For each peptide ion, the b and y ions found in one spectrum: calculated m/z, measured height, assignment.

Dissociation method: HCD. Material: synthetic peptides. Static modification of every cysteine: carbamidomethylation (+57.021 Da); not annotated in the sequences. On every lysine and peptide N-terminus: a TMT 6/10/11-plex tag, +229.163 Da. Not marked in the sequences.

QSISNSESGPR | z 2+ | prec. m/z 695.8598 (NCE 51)
175.12  605 [y1]; 272.17  250 [y2]; 329.19  223 [y3]; 358.23  880 [b1]; 416.23  618 [y4]; 445.26  999 [b2];
545.27  79 [y5]; 558.34  263 [b3]; 632.30  92 [y6]; 645.38  302 [b4]; 759.42  276 [b5]; 833.37  79 [y8];
846.45  92 [b6]; 1033.49  79 [y10]

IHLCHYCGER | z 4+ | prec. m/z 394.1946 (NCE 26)
175.12  190 [y1]; 181.10  80 [y3++]; 240.66  260 [b2++]; 261.11  30 [y4++]; 297.20  30 [b3++]; 297.50  90 [b5+++];
304.16  40 [y2]; 342.64  180 [y5++]; 343.25  470 [b1]; 361.18  709 [y3]; 365.49  30 [y8+++]; 377.22  140 [b4++];
405.20  40 [b7+++]; 411.17  310 [y6++]; 445.75  380 [b5++]; 480.31  440 [b2]; 491.19  410 [y7++]; 521.21  999 [y4];
527.28  80 [b6++]; 547.73  300 [y8++]; 593.40  260 [b3]; 616.26  30 [y9++]; 684.28  549 [y5]; 753.43  500 [b4];
821.34  190 [y6]; 890.49  20 [b5]; 981.37  30 [y7]

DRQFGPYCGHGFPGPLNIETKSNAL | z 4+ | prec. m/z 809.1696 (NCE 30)
203.14  28 [y2]; 345.20  56 [b1]; 483.23  84 [b10+++]; 502.24  324 [b11+++]; 551.26  338 [b12+++]; 583.61  14 [b13+++];
602.62  492 [b14+++]; 627.30  14 [b8++]; 634.97  42 [b15+++]; 655.81  42 [b9++]; 672.66  197 [b16+++]; 710.68  563 [b17+++];
714.92  42 [y11++]; 724.34  197 [b10++]; 748.37  211 [b18+++]; 752.85  408 [b11++]; 761.47  98 [y5]; 791.39  98 [b19+++];
826.39  999 [b12++]; 862.52  225 [y6]; 874.91  14 [b13++]; 903.42  267 [b14++]; 944.15  56 [b21+++]; 991.56  338 [y7];
1008.49  70 [b16++]; 1011.18  28 [b23+++]; 1065.51  169 [b17++]; 1104.65  98 [y8]; 1122.05  14 [b18++]; 1218.69  84 [y9]

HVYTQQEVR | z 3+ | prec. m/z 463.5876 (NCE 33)
175.12  180 [y1]; 184.12  60 [b1++]; 233.65  70 [b2++]; 274.19  290 [y2]; 315.18  100 [b3++]; 365.71  80 [b4++];
367.23  999 [b1]; 403.23  150 [y3]; 429.74  30 [b5++]; 466.30  939 [b2]; 531.29  470 [y4]; 629.36  210 [b3];
659.35  300 [y5]; 730.41  90 [b4]; 760.39  450 [y6]; 858.47  30 [b5]; 923.46  90 [y7]

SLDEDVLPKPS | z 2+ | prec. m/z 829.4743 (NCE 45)
203.10  60 [y2]; 317.20  330 [b1]; 430.29  100 [b2]; 545.31  400 [b3]; 560.36  30 [y3]; 657.41  160 [y4];
674.36  100 [b4]; 770.50  20 [y5]; 789.38  999 [b5]; 888.45  180 [b6]; 1001.54  60 [b7]

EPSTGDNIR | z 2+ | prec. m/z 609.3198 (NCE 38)
175.12  420 [y1]; 288.20  70 [y2]; 359.21  999 [b1]; 402.25  709 [y3]; 430.22  20 [y8++]; 456.27  30 [b2];
517.27  20 [y4]; 543.30  90 [b3]; 574.29  40 [y5]; 644.35  70 [b4]; 675.34  40 [y6]; 701.37  50 [b5];
762.37  60 [y7]; 816.39  360 [b6]; 859.43  779 [y8]; 930.44  220 [b7]; 1043.52  70 [b8]

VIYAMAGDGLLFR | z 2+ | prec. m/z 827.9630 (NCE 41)
175.12  320 [y1]; 322.19  50 [y2]; 329.24  609 [b1]; 435.27  40 [y3]; 442.32  310 [b2]; 605.38  999 [y5];
676.42  270 [b4]; 720.40  30 [y6]; 777.43  40 [y7]; 807.46  160 [b5]; 848.46  50 [y8]; 878.50  70 [b6];
935.52  20 [b7]; 979.50  60 [y9]; 1050.55  160 [b8]; 1107.57  140 [b9]; 1213.60  120 [y11]; 1220.65  30 [b10];
1326.69  120 [y12]; 1480.81  30 [b12]

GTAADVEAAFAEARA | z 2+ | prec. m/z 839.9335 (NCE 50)
246.16  420 [y2]; 287.19  250 [b1]; 317.19  260 [y3]; 368.19  10 [y7++]; 388.24  240 [b2]; 446.24  40 [y4];
459.28  250 [b3]; 517.27  20 [y5]; 530.31  150 [b4]; 645.34  999 [b5]; 664.34  20 [y6]; 735.38  50 [y7];
744.41  200 [b6]; 806.42  30 [y8]; 873.45  170 [b7]; 944.49  60 [b8]; 1015.53  20 [b9]; 1034.53  30 [y10]